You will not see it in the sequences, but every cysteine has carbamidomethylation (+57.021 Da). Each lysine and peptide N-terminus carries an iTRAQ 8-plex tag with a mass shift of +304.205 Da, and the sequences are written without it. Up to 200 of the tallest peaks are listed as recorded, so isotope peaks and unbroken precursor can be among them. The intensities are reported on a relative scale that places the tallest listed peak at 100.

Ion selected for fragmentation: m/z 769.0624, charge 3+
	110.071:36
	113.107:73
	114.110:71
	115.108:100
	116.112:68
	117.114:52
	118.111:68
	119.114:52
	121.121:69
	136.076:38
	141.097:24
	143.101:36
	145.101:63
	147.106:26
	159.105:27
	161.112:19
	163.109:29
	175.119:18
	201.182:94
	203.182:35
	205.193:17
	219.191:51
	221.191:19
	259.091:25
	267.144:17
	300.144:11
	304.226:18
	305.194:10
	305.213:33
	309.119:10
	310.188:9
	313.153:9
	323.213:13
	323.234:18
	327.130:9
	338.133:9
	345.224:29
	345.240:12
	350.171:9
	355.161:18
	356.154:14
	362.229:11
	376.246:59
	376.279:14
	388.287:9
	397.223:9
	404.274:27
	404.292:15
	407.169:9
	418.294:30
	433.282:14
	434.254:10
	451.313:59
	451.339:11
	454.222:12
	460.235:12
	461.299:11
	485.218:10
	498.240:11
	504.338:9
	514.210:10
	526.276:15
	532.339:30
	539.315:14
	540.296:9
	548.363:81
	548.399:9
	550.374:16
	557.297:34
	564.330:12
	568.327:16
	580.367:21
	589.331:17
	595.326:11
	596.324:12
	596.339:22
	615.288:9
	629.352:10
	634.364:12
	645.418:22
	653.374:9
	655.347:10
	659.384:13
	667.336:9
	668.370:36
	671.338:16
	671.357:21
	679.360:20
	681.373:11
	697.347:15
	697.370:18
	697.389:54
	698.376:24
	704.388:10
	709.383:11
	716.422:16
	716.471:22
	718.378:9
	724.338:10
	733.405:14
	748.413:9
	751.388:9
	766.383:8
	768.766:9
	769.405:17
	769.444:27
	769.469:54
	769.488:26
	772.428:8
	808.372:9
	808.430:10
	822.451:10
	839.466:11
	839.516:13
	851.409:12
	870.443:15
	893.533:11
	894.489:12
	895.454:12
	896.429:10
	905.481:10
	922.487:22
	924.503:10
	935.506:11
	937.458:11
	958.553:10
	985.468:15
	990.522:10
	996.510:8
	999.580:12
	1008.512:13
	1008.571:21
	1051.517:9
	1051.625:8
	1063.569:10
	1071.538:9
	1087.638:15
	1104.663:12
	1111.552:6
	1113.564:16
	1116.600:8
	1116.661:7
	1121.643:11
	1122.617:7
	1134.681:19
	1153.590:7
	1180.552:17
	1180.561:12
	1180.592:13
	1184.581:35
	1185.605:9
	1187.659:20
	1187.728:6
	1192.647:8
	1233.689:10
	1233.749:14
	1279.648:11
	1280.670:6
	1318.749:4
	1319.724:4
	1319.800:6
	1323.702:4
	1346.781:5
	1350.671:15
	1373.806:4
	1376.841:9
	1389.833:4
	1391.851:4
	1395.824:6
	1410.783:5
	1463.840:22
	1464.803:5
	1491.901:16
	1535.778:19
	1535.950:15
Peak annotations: 115.108 = tag reporter, 113.107 = tag reporter, 114.110 = tag reporter, 121.121 = tag reporter, 116.112 = tag reporter, 118.111 = tag reporter, 376.246 = b1, 117.114 = tag reporter, 119.114 = tag reporter, 136.076 = Imm-Y, 110.071 = Imm-H, 1184.581 = b8, 557.297 = y5, 345.224 = y3, 175.119 = y1, 671.338 = y6, 985.468 = b6, 870.443 = b5, 539.315 = b2, 1008.512 = y9, 895.454 = y8, 1279.648 = b9-H2O, 990.522 = y9-H2O, 751.388 = b4-H2O, 1192.647 = y11
Call: AYETTDQAILSHNPDLGR, very strong
Elemental formula: C92[13C]7H157N28[15N]O34
Explained intensity: 28%
Backbone bonds with an ion: 12 of 17
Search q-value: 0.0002
Source protein: protein-serine/threonine phosphatase (Ahy_B10g101250, A0A444WZ71)
Position in protein: 106-123
Residues whose order the peaks leave open: E3-T5, S11-H12, P14-D15, L16-G17

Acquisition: Source species: Arachis hypogaea. Conditions of this sample: run type: fraction series; material: shell; extract: high-pH reversed-phase peptide fraction; itraq channels: mixed treatment conditions. Enzyme: trypsin. The instrument used was TripleTOF 5600.